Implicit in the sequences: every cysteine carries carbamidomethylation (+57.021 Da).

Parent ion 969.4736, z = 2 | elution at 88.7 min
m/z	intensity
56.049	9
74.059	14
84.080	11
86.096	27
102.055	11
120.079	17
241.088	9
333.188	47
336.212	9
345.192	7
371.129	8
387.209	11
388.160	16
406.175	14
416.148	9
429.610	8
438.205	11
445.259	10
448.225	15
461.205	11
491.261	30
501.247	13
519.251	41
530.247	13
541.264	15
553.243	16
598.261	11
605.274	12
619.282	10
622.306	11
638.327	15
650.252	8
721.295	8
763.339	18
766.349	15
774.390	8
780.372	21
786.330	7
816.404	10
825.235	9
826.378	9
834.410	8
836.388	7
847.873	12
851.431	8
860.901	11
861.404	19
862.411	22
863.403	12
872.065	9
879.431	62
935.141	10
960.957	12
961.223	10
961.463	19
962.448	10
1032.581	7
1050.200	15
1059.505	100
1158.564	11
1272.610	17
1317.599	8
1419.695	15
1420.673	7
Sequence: LSGGGFFNVPTNEVADWK (99%)
Error: +0.4 ppm; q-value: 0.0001
Fragment matches: y9 = 1059.505, b9 = 879.431, y2 = 333.188, b6 = 519.251, a6 = 491.261, L/I immonium = 86.096, b9-NH3 = 862.411, b8 = 780.372, p-NH3++ iso1 = 961.463, y7 = 861.404, b8-NH3 = 763.339, F immonium = 120.079, y11 = 1272.610, b14 = 1419.695, y3 = 448.225, T immonium = 74.059, y9++ = 530.247, b6-H2O = 501.247, p-NH3++ = 960.957, E immonium = 102.055, y10 = 1158.564, y16-NH3++ = 860.901, K-NH3 immonium = 84.080, y8 = 962.448, a9 = 851.431

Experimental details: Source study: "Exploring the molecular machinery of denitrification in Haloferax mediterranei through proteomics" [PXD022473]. The biological source of the sample is Haloferax mediterranei ATCC 33500. Conditions of this sample: strain: R-4 (ATCC 33500); material: membrane fraction (detergent micelles); genotype: wild type; treatment: anaerobic with 50 mM nitrate (denitrifying); time: 6 days anaerobic incubation; medium: 20% salt water with 0.5% yeast extract; extract: Triton X-100 solubilised membrane proteins; method: reversed-phase peptide LC, positive ESI QTOF, Auto MS/MS. The proteins had been digested by trypsin. Acquired with CID fragmentation.